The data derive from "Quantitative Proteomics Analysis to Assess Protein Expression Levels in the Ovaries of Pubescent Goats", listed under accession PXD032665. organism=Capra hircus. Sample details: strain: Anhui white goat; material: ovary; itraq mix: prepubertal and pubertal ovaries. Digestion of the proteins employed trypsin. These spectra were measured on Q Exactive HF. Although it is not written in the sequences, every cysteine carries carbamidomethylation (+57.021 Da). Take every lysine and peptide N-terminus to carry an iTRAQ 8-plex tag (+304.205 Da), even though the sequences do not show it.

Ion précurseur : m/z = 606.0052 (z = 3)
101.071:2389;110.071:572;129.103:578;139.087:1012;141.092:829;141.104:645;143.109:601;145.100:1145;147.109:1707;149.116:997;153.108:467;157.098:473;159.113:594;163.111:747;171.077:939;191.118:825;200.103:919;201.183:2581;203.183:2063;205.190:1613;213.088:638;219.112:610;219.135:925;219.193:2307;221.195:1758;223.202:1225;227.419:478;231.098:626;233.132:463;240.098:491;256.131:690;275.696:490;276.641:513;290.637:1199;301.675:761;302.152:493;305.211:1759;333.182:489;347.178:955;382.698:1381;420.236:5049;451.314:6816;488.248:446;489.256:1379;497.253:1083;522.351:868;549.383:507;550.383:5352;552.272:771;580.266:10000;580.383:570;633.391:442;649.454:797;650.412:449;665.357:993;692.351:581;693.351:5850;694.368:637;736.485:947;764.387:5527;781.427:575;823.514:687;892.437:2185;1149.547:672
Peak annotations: y1+ 451.314 | y2+ 550.383 | y2++ 275.696 | y3+ 649.454 | y4+ 736.485 | y5+ 823.514 | b1+ 420.236 | b2+ 580.266 | b3+ 693.351 | b4+ 764.387 | b5+ 892.437 | b8-H2O+ 1149.547 | a2+ 552.272 | a3+ 665.357 | int. AQ 200.103 | imm(Q) 101.071 | tag ion 305.211
ID: N[+0.9840]CIAQTSSVVK
Posterior probability: 0.99
Other possibilities: none in contention
Modifications: deamidation on N1; Mass error: -4.6 ppm; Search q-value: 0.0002; Neutral mass: 1814.994 Da